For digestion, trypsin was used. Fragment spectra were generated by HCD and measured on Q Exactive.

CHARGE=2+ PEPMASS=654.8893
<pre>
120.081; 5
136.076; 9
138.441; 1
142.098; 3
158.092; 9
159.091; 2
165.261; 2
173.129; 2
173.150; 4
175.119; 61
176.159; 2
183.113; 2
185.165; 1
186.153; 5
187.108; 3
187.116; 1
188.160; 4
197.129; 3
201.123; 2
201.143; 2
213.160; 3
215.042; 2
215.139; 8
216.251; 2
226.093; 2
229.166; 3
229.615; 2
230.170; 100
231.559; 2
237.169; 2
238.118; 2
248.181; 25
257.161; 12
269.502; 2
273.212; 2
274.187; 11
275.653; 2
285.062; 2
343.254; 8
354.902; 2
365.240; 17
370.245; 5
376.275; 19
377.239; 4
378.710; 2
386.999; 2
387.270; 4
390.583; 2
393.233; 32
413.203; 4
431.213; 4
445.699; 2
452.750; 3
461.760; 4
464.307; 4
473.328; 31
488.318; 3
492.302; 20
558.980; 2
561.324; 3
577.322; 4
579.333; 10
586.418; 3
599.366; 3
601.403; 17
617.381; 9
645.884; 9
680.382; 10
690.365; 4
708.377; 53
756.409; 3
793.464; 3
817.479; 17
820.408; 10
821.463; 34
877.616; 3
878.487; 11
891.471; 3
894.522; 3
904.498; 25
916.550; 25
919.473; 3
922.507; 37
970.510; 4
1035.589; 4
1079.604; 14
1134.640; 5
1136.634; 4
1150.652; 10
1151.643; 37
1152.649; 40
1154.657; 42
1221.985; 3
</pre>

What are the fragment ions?
y1 175.12 | y2 274.19 | y3 387.27 | y4 488.32 | y5 601.40 | y7 817.48 | y8 916.55 | b1 393.23 | b2 492.30 | b3 579.33 | b4 708.38 | b5 821.46 | b6 922.51 | b7 1035.59 | y1-NH3 158.09 | y2-NH3 257.16 | y3-NH3 370.25 | b3-H2O 561.32 | b4-H2O 690.37 | b6-H2O 904.50 | a1 365.24 | a2 464.31 | a4 680.38 | a5 793.46 | precursor-H2O^2 645.88 | int. LV-CO 185.17 | int. VS 187.11 | int. LT-H2O 197.13 | int. LV 213.16 | int. LT 215.14 | int. SELT 431.21 | imm Y 136.08 | whole tag 230.17

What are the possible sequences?
[TMT6plex]-YVSELTLVR
Probability correct: 99%
Other candidates: none
Probable co-eluting peptide: [TMT6plex]-ISM[Oxidation]QDVDLSLGSPK[TMT6plex] (3+), giving y1 376.28 | y2 473.33 | b3 577.32 | y4 617.38 | b5 820.41 | b6 919.47